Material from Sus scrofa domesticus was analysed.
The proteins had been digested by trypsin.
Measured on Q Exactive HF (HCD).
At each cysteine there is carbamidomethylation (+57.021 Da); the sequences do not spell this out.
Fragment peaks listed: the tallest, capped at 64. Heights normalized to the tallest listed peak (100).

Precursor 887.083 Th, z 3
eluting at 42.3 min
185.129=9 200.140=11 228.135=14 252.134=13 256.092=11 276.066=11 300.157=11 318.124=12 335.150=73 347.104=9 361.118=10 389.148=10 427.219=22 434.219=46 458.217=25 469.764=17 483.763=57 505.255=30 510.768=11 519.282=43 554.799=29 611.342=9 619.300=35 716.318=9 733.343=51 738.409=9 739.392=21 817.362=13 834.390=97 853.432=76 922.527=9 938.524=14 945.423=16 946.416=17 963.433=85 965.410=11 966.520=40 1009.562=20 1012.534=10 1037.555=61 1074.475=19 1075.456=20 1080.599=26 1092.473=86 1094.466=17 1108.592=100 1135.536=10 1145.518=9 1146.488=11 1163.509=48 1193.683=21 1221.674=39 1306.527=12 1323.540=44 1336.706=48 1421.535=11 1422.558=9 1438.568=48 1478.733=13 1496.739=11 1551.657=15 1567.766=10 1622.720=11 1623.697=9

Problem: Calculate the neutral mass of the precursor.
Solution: 2658.227 Da, which is the difference m/z − 1.00728 multiplied by 3.

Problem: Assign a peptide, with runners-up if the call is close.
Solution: DWRPALNLAALDCAEETNNAVCR [high]

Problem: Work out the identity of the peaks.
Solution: b10+ = 1108.592 | y7+ = 834.390 | y9+ = 1092.473 | y8+ = 963.433 | b7+ = 853.432 | y2+ = 335.150 | b9+ = 1037.555 | b8++ = 483.763 | y6+ = 733.343 | y10+ = 1163.509 | y12+ = 1438.568 | b12+ = 1336.706 | y3+ = 434.219 | y11+ = 1323.540 | b9++ = 519.282 | b8+ = 966.520 | b11+ = 1221.674 | y5+ = 619.300 | y4+ = 505.255 | b10++ = 554.799 | a10+ = 1080.599 | b3+ = 458.217 | b7++ = 427.219 | b6+ = 739.392 | a11+ = 1193.683 | y9-NH3+ = 1075.456 | a9+ = 1009.562 | y9-H2O+ = 1074.475 | y8-NH3+ = 946.416 | y8-H2O+ = 945.423 | y13+ = 1551.657 | internal LN = 228.135 | a8+ = 938.524 | b13-H2O+ = 1478.733 | y7-NH3+ = 817.362 | y2-NH3+ = 318.124 | y11-NH3+ = 1306.527 | internal DC = 276.066 | internal ALD = 300.157 | y10-NH3+ = 1146.488 | b13+ = 1496.739 | b9-NH3++ = 510.768 | y12-NH3+ = 1421.535 | internal LN-CO = 200.140 | b14+ = 1567.766 | internal CAE = 361.118 | internal LDC = 389.148 | b11++ = 611.342 | internal AL = 185.129 | internal DCA = 347.104 | y6-NH3+ = 716.318

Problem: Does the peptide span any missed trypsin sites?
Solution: No site was missed.

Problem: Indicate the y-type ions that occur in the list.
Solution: y2, y3, y4, y5, y6, y7, y8, y9, y10, y11, y12 and y13.

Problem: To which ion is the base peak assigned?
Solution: The peak at m/z 1108.592 belongs to b10+, i.e. the first 10 residues (DWRPALNLAA), charge 1+.